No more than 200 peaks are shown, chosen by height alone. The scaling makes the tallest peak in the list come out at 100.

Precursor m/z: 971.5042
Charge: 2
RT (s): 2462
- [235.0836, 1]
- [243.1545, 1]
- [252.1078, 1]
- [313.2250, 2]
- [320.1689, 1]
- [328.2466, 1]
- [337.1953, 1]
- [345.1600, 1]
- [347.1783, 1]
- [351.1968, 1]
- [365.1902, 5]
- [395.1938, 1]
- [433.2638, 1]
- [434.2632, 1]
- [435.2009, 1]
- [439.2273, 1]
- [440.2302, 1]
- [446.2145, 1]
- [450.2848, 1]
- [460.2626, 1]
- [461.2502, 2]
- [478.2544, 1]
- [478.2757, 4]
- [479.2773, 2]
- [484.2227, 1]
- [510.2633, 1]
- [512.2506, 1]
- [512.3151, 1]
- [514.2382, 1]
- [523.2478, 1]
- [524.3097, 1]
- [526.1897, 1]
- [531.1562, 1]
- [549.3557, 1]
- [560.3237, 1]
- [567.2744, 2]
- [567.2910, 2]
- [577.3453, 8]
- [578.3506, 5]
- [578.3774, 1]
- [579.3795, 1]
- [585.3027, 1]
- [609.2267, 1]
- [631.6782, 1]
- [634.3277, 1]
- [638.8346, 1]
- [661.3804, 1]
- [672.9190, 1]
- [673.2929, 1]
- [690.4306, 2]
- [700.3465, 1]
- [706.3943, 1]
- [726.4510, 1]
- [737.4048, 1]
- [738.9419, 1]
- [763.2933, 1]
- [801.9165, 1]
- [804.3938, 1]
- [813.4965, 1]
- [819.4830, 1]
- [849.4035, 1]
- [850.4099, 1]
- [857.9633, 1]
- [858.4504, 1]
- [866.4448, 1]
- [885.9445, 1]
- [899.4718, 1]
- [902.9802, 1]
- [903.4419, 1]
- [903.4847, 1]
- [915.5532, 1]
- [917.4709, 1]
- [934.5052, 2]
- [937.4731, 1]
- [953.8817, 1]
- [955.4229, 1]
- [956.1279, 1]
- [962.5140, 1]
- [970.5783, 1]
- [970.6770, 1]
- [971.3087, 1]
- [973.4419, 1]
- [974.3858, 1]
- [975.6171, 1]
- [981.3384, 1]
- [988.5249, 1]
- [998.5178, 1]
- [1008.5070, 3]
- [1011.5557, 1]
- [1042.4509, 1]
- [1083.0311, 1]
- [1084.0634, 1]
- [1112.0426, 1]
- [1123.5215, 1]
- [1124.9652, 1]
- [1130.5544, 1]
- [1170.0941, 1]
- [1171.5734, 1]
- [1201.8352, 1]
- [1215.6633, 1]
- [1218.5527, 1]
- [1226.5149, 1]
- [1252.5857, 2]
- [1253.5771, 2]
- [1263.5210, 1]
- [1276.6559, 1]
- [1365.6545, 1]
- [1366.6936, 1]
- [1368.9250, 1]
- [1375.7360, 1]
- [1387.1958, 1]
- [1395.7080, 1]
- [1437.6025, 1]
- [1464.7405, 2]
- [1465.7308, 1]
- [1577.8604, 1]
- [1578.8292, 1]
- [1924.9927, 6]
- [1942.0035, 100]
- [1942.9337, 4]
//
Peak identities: 439.2273 (y3), 510.2633 (y4), 567.2910 (y5), 737.4048 (y7), 866.4448 (y8), 937.4731 (y9), 1008.5070 (y10), 1123.5215 (y11), 1252.5857 (y12), 1365.6545 (y13), 1464.7405 (y14), 902.9802 (y17++), 252.1078 (b2), 365.1902 (b3), 478.2757 (b4), 577.3453 (b5), 690.4306 (b6), 819.4830 (b7), 934.5052 (b8), 1276.6559 (b12), 638.8346 (b12++), 1375.7360 (b13), 849.4035 (y8-NH3), 235.0836 (b2-NH3), 347.1783 (b3-H2O), 460.2626 (b4-H2O), 461.2502 (b4-NH3), 560.3237 (b5-NH3), 917.4709 (b8-NH3), 988.5249 (b9-NH3), 337.1953 (a3), 450.2848 (a4), 549.3557 (a5), 962.5140 (precursor-H2O++), 1942.0035 (precursor), 440.2302 (y3 M+1), 479.2773 (b4 M+1), 578.3506 (b5 M+1), 850.4099 (y8-NH3 M+1), 903.4847 (y17++ M+1)
Rank 1: HNLLVIEDAAEAVGATYR
How sure: near certain
PTMs: none | Elemental formula: C85H136N24O28 | Theoretical neutral mass: 1940.9956 Da | Protein match: GDP-perosamine synthase (per, Q9A9H3) | Protein positions: 150-167 | Protein's organism: Caulobacter vibrioides | Neutral mass: 1940.994 Da | Residues whose order the peaks leave open: T16-R18

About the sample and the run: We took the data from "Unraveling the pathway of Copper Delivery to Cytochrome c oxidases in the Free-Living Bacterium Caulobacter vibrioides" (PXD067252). Organism of origin: Caulobacter vibrioides NA1000. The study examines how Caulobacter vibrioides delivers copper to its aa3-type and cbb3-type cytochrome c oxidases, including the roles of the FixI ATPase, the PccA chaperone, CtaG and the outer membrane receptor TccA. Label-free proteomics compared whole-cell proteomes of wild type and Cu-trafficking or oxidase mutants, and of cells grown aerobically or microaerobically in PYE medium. Sample details: strain: NA1000; material: whole cells. The protease used was trypsin. MS instrument: timsTOF Pro.